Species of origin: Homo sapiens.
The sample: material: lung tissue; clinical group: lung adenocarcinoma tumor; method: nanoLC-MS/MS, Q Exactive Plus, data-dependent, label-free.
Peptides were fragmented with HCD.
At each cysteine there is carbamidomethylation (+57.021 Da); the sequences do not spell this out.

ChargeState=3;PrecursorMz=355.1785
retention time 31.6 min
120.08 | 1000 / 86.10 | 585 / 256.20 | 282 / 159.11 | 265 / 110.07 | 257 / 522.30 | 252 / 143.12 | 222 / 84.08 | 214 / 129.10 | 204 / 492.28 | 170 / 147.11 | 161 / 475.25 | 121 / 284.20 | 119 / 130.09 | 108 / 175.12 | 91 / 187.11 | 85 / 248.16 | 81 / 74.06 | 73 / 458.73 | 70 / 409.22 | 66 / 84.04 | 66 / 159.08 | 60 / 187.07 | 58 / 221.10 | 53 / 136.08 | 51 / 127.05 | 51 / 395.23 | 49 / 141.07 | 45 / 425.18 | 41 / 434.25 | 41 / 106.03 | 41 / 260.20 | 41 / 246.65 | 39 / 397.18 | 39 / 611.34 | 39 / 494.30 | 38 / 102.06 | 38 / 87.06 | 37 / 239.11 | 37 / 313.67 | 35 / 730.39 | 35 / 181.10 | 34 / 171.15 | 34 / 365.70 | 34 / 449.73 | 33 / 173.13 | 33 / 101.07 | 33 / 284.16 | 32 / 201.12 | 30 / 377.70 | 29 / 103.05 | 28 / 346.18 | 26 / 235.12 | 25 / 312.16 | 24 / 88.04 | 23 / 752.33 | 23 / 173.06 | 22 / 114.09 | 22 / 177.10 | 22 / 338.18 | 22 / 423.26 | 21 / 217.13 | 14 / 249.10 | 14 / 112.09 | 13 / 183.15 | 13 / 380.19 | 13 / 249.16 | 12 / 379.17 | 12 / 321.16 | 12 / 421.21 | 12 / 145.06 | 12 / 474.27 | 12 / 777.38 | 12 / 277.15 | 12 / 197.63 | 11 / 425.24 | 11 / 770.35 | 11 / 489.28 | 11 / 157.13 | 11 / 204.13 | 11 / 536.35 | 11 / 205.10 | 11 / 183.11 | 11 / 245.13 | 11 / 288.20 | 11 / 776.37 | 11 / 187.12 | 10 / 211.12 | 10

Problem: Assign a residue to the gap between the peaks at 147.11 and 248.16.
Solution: Gap 101.05: threonine (T), residue mass 101.05.

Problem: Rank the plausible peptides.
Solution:
1. FGETHPFTK | 99%

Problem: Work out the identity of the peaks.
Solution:
  74.06 y1^2
  84.04 imm(E-H2O)
  84.08 imm(K-NH3)
  102.06 imm(E)
  110.07 imm(H)
  120.08 imm(F)
  129.10 y1-H2O
  130.09 y1-NH3
  147.11 y1
  177.10 a2
  205.10 b2
  246.65 y4^2
  248.16 y2
  346.18 int. PFT
  365.70 y6^2
  395.23 y3
  421.21 y7-H2O^2
  425.18 int. GETH
  449.73 y8-H2O^2
  458.73 y8^2
  474.27 y4-H2O
  475.25 y4-NH3
  492.28 y4
  730.39 y6